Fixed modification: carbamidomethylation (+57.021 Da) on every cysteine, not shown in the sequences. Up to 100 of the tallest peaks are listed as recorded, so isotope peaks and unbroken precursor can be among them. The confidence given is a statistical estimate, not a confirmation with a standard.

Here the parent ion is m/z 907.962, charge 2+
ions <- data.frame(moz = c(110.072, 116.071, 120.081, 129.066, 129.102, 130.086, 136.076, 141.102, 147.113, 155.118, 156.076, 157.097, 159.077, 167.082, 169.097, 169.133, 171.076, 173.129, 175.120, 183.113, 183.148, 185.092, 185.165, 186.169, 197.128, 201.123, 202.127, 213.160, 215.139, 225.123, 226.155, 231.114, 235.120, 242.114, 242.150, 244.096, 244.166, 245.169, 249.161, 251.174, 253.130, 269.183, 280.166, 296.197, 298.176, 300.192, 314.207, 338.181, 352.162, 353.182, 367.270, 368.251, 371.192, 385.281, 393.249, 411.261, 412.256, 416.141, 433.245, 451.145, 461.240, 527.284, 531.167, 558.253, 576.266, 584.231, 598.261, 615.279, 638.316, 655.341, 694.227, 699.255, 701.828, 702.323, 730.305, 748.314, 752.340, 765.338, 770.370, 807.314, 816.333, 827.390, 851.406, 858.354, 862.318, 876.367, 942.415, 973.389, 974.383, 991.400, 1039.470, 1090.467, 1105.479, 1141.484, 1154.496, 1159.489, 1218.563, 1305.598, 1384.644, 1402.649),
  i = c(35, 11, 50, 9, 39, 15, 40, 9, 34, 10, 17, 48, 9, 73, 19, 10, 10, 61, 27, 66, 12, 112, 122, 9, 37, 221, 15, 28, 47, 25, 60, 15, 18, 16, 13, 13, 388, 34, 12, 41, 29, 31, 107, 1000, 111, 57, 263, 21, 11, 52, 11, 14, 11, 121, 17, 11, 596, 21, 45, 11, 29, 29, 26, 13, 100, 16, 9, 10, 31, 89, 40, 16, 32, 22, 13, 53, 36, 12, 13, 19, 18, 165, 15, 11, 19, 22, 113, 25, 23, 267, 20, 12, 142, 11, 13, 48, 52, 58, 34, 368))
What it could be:
#1 LSLVPSLYDGDQDPAPK (99%)
Modified residues: none
Theoretical neutral mass: 1813.9098 Da
Share of listed intensity explained: 74%
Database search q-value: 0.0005
Protein: 28S ribosomal protein S22, mitochondrial (LOC118266797, A0A9R0D0R4)
Precursor neutral mass: 1813.909 Da
Labelled peaks: y1 = 147.113 | y2 = 244.166 | y4 = 412.256 | y5 = 527.284 | y6 = 655.341 | y7 = 770.370 | y8 = 827.390 | y9 = 942.415 | y10 = 1105.479 | y11 = 1218.563 | y12 = 1305.598 | y13 = 1402.649 | y13^2 = 701.828 | b2 = 201.123 | b3 = 314.207 | y1-H2O = 129.102 | y1-NH3 = 130.086 | y2-H2O = 226.155 | y3-NH3 = 298.176 | y6-NH3 = 638.316 | y13-H2O = 1384.644 | b2-H2O = 183.113 | b3-H2O = 296.197 | a2 = 173.129 | int. PA-CO = 141.102 | int. PS-CO = 157.097 | int. PS-H2O = 167.082 | int. PA = 169.097 | int. VP-CO = 169.133 | int. PS = 185.092 | int. LV-CO = 185.165 | int. VP = 197.128 | int. LV = 213.160 | int. SLV = 300.192 | int. DGDQ = 416.141 | int. YDGD = 451.145 | int. PSLY = 461.240 | int. PSLYD = 576.266 | immonium Y = 136.076 | int. LV-CO M+1 = 186.169 | b2 M+1 = 202.127 | y2 M+1 = 245.169 | y13^2 M+1 = 702.323

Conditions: The study's record names Spodoptera frugiperda and Trichoplusia ni. The protease here was trypsin. Fragment peaks have been charge-reduced to 1+ wherever their charge could be determined.